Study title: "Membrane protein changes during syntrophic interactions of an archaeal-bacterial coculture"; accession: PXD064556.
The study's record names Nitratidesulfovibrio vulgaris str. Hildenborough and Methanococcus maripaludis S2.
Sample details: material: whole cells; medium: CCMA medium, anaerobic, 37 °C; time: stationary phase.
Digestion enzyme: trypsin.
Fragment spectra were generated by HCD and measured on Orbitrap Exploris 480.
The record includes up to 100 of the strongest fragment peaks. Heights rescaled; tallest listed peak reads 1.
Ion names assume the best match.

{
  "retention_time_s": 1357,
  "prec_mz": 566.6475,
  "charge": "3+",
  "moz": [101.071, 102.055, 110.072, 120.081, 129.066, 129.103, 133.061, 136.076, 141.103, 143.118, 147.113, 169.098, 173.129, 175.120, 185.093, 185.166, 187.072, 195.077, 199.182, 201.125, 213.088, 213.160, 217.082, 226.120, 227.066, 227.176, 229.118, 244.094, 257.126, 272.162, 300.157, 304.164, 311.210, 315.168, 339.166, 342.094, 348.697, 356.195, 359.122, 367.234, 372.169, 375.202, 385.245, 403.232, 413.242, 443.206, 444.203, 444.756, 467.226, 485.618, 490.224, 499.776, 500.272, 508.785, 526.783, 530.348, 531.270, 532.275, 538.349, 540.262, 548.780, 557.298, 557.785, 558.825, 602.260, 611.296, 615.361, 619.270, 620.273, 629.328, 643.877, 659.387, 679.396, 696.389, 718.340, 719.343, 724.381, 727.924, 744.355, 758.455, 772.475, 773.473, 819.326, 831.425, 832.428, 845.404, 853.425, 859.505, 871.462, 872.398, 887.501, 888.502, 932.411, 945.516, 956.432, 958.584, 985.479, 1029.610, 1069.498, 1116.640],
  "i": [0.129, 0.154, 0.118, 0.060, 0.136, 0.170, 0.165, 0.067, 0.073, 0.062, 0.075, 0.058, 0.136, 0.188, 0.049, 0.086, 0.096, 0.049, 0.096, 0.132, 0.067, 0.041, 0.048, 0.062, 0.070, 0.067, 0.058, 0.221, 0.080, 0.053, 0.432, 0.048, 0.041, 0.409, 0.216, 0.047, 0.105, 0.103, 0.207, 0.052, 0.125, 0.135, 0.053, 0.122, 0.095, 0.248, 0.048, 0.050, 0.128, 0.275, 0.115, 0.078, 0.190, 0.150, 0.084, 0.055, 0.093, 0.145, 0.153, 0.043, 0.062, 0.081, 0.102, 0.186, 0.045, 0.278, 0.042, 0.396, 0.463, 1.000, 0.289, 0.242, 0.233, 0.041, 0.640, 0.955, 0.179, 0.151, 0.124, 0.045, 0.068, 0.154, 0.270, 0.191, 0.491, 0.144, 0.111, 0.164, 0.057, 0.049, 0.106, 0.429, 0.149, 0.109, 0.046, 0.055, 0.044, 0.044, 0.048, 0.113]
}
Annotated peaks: 643.877 = y13++ | 485.618 = y15+++ | 659.387 = y6 | 679.396 = y14++ | 244.094 = b3 | 175.120 = y1 | 558.825 = y11++ | 859.505 = y8 | 727.924 = y15++ | 129.066 = b2 | 101.071 = a2 | 1116.640 = y11 | 758.455 = y7 | 1029.610 = y10
Match: GADPAGISAVTVKGDIAR
Assignment confidence: fairly high
Next best: none close
Modified residues: none; Error: +5.8 ppm; Share of listed intensity explained: 16%; Observed mass: 1696.921 Da
Likely interfering peptide: SFHAPALETDPEVER, charge 3, m/z 566.61; its peaks: 304.164 = y2 | 372.169 = b3 | 403.232 = y3 | 443.206 = b4 | 532.275 = y4 | 540.262 = b5 | 611.296 = b6 | 629.328 = y5 | 724.381 = b7 | 744.355 = y6 | 845.404 = y7 | 853.425 = b8 | 1069.498 = b10